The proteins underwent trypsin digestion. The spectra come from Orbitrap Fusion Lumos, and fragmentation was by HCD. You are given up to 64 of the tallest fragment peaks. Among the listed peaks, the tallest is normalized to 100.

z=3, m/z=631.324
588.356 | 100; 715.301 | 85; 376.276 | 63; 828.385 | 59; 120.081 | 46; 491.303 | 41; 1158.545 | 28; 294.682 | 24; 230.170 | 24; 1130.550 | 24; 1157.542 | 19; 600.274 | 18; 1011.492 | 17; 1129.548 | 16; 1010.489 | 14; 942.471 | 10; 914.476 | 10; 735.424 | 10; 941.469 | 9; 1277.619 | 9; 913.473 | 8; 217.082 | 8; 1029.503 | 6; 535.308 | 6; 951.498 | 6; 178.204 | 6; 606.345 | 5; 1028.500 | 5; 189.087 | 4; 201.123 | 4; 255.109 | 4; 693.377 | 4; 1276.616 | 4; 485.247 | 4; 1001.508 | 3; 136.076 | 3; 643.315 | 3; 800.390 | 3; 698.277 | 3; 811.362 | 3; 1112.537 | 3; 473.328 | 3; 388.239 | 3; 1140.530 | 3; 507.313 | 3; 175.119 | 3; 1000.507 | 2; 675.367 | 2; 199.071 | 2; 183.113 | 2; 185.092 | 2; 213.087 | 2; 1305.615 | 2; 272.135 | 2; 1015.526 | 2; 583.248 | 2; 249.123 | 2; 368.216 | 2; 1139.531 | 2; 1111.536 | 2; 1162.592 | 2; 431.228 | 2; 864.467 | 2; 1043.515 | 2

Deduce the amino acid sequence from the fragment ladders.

Precursor neutral mass is 1890.950 Da (m/z 631.324, charge state 3+).

The y ions, taken from the C-terminus, build up from water plus a proton (19.018):
y1 376.276: +357.258 = K(+229.16)
y2 491.303: +115.027 = D
y3 588.356: +97.053 = P
y4 735.424: +147.068 = F
y5 864.467: +129.043 = E
y6 951.498: +87.031 = S
Going from the last y ion to the whole peptide (MH+): 940.46 = an unread stretch

Start at 1.007 (a proton) and follow the b series from the N-terminus:
b2 272.135: +271.128 = a gap, perhaps D + R
b4 485.247: +213.112 = a gap, perhaps G + R, or N + V
b5 600.274: +115.027 = D
b6 715.301: +115.027 = D
b7 828.385: +113.084 = L/I
b8 941.469: +113.084 = L/I
b9 1028.500: +87.031 = S
b10 1157.542: +129.042 = E

What the steps support is [gap 271.128][gap 213.112]DDLLSEFPDK(+229.16); they leave the rest open. Each L may be isoleucine.

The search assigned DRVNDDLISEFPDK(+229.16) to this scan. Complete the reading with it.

DR accounts for the 271.128 gap (calc. 271.128).
VN accounts for the 213.112 gap (calc. 213.111).
Whole peptide: calculated 1890.953 Da, measured 1890.950.

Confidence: 99%
Ion assignments:
120.081: F immonium
183.113: int(IS-H2O)
185.092: int(PD-CO)
189.087: int(SE-CO)
199.071: int(SE-H2O)
201.123: int(IS)
213.087: int(PD)
217.082: int(SE)
230.170: whole tag
255.109: b2-NH3+
272.135: b2+
294.682: y3++
368.216: y4++
376.276: y1+
485.247: b4+
491.303: y2+
583.248: b5-NH3+
588.356: y3+
600.274: b5+
698.277: b6-NH3+
715.301: b6+
735.424: y4+
800.390: a7+
811.362: b7-NH3+
828.385: b7+
864.467: y5+
913.473: a8+
941.469: b8+
942.471: b8+ isotope
951.498: y6+
1000.507: a9+
1010.489: b9-H2O+
1011.492: b9-H2O+ isotope
1028.500: b9+
1029.503: b9+ isotope
1129.548: a10+
1139.531: b10-H2O+
1157.542: b10+